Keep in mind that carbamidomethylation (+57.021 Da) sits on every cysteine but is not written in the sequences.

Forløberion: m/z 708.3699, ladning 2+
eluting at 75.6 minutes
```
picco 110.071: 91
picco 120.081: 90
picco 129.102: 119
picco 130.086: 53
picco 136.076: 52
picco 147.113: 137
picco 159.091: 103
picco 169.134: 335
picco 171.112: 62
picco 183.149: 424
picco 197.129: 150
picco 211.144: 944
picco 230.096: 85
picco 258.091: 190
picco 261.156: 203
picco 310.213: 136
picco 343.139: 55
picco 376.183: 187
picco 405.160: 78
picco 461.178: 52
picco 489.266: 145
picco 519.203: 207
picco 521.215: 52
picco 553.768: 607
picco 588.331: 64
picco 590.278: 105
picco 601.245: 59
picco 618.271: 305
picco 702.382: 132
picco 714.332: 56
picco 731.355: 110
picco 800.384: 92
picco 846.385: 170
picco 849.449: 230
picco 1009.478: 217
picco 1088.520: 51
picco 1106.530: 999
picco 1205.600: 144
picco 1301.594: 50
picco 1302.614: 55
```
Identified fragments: {"y1 +K": 147.11, "y3 +GG": 261.16, "y4 +N(+0.98)": 376.18, "y5 +I": 489.27, "y6 +V": 588.33, "y7 +N": 702.38, "y8 +F": 849.45, "y9 +C": 1009.48, "y10 +P": 1106.53, "y10^2": 553.77, "y11 +V": 1205.60, "b2 +LP": 211.14, "b3 +V": 310.21, "y1-18": 129.10, "y1-17": 130.09, "a2": 183.15, "internal-PV-28": 169.13, "internal-PV": 197.13, "internal-PC-28": 230.10, "internal-PC": 258.09, "internal-PCF": 405.16, "internal-PCFN": 519.20, "internal-CFNV": 521.22, "internal-PCFNV": 618.27, "internal-PCFNVI": 731.36, "immonium F": 120.08}
Candidates, best first: {"LPVPCFNVIN(+0.98)GGK": "99%"}
Modified residues: deamidation on N10
Elemental formula: C64H102N16O18S
Error: -1.9 ppm
Intensity explained: 86%
Bonds covered: 10 of 12
Order taken from the database: L1-P2

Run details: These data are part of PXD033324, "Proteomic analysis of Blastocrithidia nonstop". Recorded for this sample: organism: Blastocrithidia nonstop; strain: p57; material: cells; extract: tryptic peptides (FASP). Proteolysis was carried out with trypsin. Acquired on LTQ Orbitrap Elite with HCD.